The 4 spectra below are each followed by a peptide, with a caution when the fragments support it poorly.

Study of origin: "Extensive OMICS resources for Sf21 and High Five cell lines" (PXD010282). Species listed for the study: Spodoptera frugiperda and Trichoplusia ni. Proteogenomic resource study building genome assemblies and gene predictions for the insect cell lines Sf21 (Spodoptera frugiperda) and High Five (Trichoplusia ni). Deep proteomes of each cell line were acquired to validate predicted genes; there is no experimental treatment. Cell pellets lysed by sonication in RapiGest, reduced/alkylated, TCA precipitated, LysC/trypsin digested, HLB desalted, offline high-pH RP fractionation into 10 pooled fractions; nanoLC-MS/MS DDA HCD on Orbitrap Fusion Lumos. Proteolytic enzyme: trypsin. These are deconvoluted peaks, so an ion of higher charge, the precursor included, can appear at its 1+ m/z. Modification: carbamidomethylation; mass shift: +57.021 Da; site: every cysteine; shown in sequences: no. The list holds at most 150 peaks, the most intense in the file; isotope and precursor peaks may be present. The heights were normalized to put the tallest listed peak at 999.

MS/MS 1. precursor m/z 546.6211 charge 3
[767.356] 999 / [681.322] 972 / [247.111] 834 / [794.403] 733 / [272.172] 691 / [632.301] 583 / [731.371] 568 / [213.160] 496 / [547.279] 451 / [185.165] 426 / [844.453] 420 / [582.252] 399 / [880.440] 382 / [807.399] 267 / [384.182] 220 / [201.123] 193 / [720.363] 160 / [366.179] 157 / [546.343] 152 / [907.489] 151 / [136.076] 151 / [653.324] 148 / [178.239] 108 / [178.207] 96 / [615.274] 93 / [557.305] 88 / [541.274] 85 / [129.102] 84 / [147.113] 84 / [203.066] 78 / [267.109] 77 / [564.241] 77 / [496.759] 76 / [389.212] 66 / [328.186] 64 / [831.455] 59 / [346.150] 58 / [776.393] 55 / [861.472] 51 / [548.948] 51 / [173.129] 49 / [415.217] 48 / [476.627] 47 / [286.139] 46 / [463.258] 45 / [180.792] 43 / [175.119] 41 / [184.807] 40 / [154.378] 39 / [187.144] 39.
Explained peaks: [(129.102, "y1-H2O"), (147.113, "y1"), (173.129, "VT-CO internal"), (185.165, "VI-CO internal"), (201.123, "VT internal"), (213.160, "VI internal"), (267.109, "b2"), (328.186, "DVI internal"), (366.179, "b3"), (389.212, "y3"), (415.217, "VTDV internal"), (564.241, "b5-H2O"), (582.252, "b5"), (615.274, "y5-NH3"), (632.301, "y5"), (653.324, "a6"), (681.322, "b6"), (731.371, "y6"), (776.393, "b7-H2O"), (794.403, "b7"), (844.453, "y7"), (907.489, "b8")]
Top candidate: EHVTDVIIVNENQK [99%]
Mods: none; Error: -0.4 ppm; Residues the ladder does not order: E1-H2, T4-D5, N10-E11, N12-Q13

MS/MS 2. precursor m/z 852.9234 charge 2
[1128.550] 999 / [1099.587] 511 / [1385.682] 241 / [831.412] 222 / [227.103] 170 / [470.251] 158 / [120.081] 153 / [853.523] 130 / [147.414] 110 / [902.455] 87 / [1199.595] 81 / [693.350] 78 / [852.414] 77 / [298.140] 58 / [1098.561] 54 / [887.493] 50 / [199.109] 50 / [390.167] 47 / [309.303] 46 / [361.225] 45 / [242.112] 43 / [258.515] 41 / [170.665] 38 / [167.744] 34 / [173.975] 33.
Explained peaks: [(120.081, "immonium F"), (199.109, "PE-CO internal"), (227.103, "PE internal"), (298.140, "APE internal"), (470.251, "y3"), (831.412, "y6"), (902.455, "y7"), (1128.550, "y9"), (1199.595, "y10")]
Top candidate: LGFSTAPEAPYTHWK [90%]
Mods: none; Error: +0.9 ppm; Residues the ladder does not order: L1-T5, P7-E8, P10-T12, H13-K15

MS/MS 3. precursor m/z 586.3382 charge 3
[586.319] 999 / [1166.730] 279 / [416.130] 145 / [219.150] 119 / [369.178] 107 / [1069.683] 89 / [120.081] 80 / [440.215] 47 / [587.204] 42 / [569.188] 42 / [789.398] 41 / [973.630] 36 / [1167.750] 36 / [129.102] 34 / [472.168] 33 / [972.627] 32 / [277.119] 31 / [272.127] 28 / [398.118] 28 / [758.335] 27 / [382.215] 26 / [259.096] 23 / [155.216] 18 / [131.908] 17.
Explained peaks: [(120.081, "immonium F"), (129.102, "y1-H2O"), (219.150, "a2"), (277.119, "FE internal"), (972.627, "y8"), (973.630, "y8 isotope"), (1069.683, "y9"), (1166.730, "y10")]
Top candidate: VFESQPPPQLVFLKK [60%]

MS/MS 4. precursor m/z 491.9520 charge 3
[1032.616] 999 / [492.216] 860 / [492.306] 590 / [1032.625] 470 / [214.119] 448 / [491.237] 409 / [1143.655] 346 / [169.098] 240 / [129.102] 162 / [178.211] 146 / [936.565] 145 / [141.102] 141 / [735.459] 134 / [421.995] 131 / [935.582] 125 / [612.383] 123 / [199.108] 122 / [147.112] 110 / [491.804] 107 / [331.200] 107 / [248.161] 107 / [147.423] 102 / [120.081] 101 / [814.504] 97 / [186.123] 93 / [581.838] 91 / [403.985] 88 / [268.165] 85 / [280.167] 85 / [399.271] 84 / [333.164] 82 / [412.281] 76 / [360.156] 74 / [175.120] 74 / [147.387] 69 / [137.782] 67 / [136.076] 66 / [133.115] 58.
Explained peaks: [(129.102, "y1-H2O"), (136.076, "immonium Y"), (147.112, "y1"), (186.123, "a2"), (199.108, "PT internal"), (214.119, "b2"), (735.459, "y6"), (935.582, "y8"), (1032.616, "y9"), (1143.655, "y10-H2O")]
Top candidate: VNVEPTVIVRGYK [90%]
Mods: none; Error: -0.6 ppm; Residues the ladder does not order: V1-N2, V3-E4, T6-V7, I8-Y12